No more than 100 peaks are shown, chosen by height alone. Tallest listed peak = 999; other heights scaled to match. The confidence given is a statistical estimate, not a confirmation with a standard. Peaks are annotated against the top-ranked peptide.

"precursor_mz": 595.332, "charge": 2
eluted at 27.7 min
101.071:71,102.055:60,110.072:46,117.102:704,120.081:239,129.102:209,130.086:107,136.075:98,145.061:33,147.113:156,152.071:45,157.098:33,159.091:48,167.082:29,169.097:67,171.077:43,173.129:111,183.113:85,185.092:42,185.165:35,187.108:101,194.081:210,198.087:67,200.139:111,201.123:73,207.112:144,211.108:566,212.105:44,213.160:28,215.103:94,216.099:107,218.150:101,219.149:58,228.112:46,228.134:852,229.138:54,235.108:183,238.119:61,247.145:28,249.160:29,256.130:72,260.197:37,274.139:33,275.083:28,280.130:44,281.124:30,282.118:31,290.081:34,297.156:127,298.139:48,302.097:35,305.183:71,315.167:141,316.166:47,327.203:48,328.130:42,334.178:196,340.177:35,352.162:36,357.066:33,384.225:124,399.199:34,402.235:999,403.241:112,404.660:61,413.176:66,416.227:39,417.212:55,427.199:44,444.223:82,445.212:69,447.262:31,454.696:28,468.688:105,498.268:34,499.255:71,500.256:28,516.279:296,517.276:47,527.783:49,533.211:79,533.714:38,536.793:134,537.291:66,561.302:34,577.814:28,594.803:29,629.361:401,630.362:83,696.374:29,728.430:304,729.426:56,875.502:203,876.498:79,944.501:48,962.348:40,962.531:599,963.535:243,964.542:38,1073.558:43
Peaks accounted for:
147.113,y1+ +K
218.150,y2+ +A
305.183,y3+ +S
402.235,y4+ +P
516.279,y5+ +N
629.361,y6+ +L
728.430,y7+ +V
875.502,y8+ +F
962.531,y9+ +S
228.134,b2+ +VQ
315.167,b3+ +S
561.302,b5+ +FV
129.102,y1-H2O+
130.086,y1-NH3+
201.123,y2-NH3+
384.225,y4-H2O+
498.268,y5-H2O+
499.255,y5-NH3+
1073.558,y10-NH3+
536.793,y10-H2O++
211.108,b2-NH3+
297.156,b3-H2O+
298.139,b3-NH3+
444.223,b4-H2O+
445.212,b4-NH3+
200.139,a2+
157.098,int PS-CO
167.082,int PS-H2O
185.092,int PS
185.165,int VL-CO
198.087,int QS-H2O
207.112,int SF-CO
212.105,int NP
213.160,int VL
216.099,int QS
219.149,int FV-CO
235.108,int SF
238.119,int PSA-H2O
247.145,int FV
256.130,int PSA
316.166,int SFV-H2O
327.203,int VLN
334.178,int SFV
447.262,int SFVL
101.071,imm(Q)
120.081,imm(F)
229.138,b2+ isotope
403.241,y4+ isotope
500.256,y5-NH3+ isotope
537.291,y10-H2O++ isotope
630.362,y6+ isotope
729.426,y7+ isotope
876.498,y8+ isotope
963.535,y9+ isotope
964.542,y9+ 2nd isotope
Possible identities: {"VQSFVLNPSAK": 0.99}
Molecular formula: C54H88N14O16; Bond coverage: 9 of 10; From protein: Venom factor isoform X1 (LOC106592053, A0ABM3DZ83)

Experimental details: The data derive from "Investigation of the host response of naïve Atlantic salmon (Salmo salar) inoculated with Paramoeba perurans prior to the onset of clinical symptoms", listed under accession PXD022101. In terms of species, the sample is from Salmo salar. The sample: material: blood serum. The peptides result from digestion with trypsin. The peptide ions were fragmented by HCD; the mass spectrometer was Q Exactive.